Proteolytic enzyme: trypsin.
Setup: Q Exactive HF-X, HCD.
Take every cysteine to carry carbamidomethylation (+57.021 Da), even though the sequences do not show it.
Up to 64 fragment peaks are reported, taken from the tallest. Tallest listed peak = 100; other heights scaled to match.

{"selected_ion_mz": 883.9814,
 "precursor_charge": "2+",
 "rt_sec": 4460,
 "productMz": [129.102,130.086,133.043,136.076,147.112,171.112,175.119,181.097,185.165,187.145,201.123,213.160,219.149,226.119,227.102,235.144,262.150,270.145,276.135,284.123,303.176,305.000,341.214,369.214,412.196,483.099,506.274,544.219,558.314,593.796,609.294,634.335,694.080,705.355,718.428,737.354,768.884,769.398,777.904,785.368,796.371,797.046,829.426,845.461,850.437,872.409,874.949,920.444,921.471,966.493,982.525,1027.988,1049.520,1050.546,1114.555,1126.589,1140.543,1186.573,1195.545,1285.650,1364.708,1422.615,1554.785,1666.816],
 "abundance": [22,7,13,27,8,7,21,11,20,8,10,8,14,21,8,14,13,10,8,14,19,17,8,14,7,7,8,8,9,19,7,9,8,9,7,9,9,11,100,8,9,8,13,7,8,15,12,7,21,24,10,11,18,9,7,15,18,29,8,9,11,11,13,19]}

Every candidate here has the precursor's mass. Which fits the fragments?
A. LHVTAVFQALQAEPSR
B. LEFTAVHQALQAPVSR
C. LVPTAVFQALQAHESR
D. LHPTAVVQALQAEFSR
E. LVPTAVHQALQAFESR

Best fit: E

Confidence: almost certain, 99%
Ions assigned:
* 175.119 = y1
* 185.165 = a2
* 213.160 = b2
* 262.150 = y2
* 270.145 = internal PTA
* 593.796 = y10(2+)
* 609.294 = y5
* 634.335 = y11-H2O(2+)
* 718.428 = b7
* 737.354 = y6
* 768.884 = y14-H2O(2+)
* 769.398 = y14-NH3(2+)
* 777.904 = y14(2+)
* 850.437 = y7
* 921.471 = y8
* 1049.520 = y9
* 1186.573 = y10
* 1285.650 = y11
* 1554.785 = y14